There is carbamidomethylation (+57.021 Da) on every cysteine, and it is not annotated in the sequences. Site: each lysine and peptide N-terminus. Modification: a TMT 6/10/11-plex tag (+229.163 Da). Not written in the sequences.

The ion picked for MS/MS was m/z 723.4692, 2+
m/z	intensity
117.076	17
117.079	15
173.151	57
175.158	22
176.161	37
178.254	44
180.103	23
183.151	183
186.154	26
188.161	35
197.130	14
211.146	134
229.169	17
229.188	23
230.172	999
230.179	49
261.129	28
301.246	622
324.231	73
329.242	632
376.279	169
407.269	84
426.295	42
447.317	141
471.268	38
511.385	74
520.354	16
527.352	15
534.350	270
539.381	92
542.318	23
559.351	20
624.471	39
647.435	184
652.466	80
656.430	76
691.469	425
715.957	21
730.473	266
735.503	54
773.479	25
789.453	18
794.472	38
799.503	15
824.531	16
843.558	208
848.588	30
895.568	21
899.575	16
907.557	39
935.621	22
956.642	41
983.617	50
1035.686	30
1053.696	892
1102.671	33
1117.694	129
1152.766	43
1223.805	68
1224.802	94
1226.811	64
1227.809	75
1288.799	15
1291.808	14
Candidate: VPILM[Oxidation]LSAK
Confidence in the match: likely
Alternative assignments: VPIIM[Oxidation]LSAK (long shot)
The sequence fits with Ile and with Leu.
Assigned peaks, assuming the first: 230.17 whole tag; 301.25 a1+; 324.23 int PIL; 329.24 b1+; 376.28 y1+; 426.30 b2+; 447.32 y2+; 471.27 int PILM[Oxidation]; 511.39 a3+; 527.35 y8-CH4SO++; 534.35 y3+; 539.38 b3+; 559.35 y8++; 624.47 a4+; 647.44 y4+; 652.47 b4+; 691.47 precursor-CH4SO++; 730.47 y5-CH4SO+; 735.50 b5-CH4SO+; 794.47 y5+; 799.50 b5+; 843.56 y6-CH4SO+; 848.59 b6-CH4SO+; 907.56 y6+; 935.62 b7-CH4SO+; 956.64 y7-CH4SO+; 1053.70 y8-CH4SO+; 1117.69 y8+

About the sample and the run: The sample derives from Desulfitobacterium hafniense DCB-2. The sample: strain: DCB-2; material: cells; extract: OFF-Gel peptide fraction; fraction: 12. Protease for the digest: trypsin. Spectra were recorded on Orbitrap Fusion Lumos using HCD fragmentation.